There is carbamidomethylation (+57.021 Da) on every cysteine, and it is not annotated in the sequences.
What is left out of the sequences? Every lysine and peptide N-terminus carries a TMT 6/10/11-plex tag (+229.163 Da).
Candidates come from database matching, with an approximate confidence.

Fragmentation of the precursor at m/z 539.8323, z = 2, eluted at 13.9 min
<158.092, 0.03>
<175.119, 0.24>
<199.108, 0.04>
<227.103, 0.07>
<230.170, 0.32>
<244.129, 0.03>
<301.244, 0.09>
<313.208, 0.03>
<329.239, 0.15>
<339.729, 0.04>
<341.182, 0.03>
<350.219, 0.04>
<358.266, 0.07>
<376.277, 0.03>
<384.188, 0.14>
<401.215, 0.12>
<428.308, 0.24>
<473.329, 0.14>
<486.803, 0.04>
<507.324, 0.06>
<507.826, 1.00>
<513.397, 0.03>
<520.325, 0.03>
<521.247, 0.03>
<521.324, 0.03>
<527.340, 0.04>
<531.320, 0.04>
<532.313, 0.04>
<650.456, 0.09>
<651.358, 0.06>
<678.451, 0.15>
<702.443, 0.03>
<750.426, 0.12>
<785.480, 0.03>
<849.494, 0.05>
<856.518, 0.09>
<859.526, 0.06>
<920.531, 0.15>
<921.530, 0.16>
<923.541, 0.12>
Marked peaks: 175.119 y1+; 401.215 y3+; 651.358 y5+; 750.426 y6+; 329.239 b1+; 428.308 b2+; 678.451 b4+; 339.729 b4++; 158.092 y1-NH3+; 384.188 y3-NH3+; 521.247 y4-NH3+; 301.244 a1+; 513.397 a3+; 650.456 a4+; 531.320 precursor-NH3++; 350.219 int(VLH); 230.170 whole tag
Peptide matches:
1. VVLHPER 90%
PTMs: only the fixed ones
Theoretical neutral mass: 1077.6498 Da
Error: +0.3 ppm
Backbone bonds with an ion: 4 of 6
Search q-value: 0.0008
Protein match: Haptoglobin (Hp, P06866)

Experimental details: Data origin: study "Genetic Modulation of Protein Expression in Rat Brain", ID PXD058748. Sample from Rattus norvegicus. Experimental condition: material: whole brain. Digestion: trypsin. Precursors were fragmented using HCD; instrument: Orbitrap Fusion.